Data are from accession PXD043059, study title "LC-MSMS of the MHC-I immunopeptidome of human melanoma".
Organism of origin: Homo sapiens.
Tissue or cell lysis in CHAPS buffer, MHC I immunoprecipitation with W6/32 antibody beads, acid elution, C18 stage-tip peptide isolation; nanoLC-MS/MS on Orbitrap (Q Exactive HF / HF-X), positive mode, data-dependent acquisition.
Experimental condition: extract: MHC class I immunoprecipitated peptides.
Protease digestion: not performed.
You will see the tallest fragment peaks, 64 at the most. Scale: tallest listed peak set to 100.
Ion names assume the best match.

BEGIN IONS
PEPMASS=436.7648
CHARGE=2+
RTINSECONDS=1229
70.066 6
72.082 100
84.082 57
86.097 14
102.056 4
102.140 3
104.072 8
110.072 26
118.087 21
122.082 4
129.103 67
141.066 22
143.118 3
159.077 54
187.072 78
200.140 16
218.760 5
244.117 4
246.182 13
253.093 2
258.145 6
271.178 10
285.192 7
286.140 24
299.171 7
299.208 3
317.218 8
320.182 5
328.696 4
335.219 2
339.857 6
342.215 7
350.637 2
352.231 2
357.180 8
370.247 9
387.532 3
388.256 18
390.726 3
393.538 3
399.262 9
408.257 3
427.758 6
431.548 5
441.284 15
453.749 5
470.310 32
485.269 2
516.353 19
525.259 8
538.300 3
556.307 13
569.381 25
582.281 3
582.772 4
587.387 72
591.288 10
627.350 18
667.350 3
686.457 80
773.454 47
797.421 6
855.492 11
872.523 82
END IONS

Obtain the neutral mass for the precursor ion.
871.515 Da, calculated as (m/z − 1.00728) × 2.

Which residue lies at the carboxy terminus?
Valine, V.

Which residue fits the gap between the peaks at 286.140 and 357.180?
The observed gap, 71.040, agrees with the residue mass of alanine (A), 71.037.

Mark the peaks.
y1 at 118.087, y2 at 246.182, y3 at 317.218, y4 at 388.256, y5 at 516.353, y6 at 587.387, y7 at 686.457, y8^2+ at 408.257, b2 at 187.072, b3 at 286.140, b4 at 357.180, b5 at 485.269, b6 at 556.307, b7 at 627.350, y3-H2O at 299.208, y4-H2O at 370.247, y7-NH3^2+ at 335.219, b6-H2O at 538.300, a2 at 159.077, a3 at 258.145, parent-H2O^2+ at 427.758, parent at 872.523, AK internal at 200.140, AKA internal at 271.178, AKAA internal at 342.215, immonium V at 72.082, immonium K-NH3 at 84.082, immonium E at 102.056

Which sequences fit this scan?
GEVAKAAKV
Est. probability: 0.99

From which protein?
Interleukin-1 receptor accessory protein (IL1RAP, Q9NPH3), residues 339 to 347.

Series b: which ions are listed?
b2, b3, b4, b5, b6 and b7.

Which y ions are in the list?
y1, y2, y3, y4, y5, y6, y7 and y8.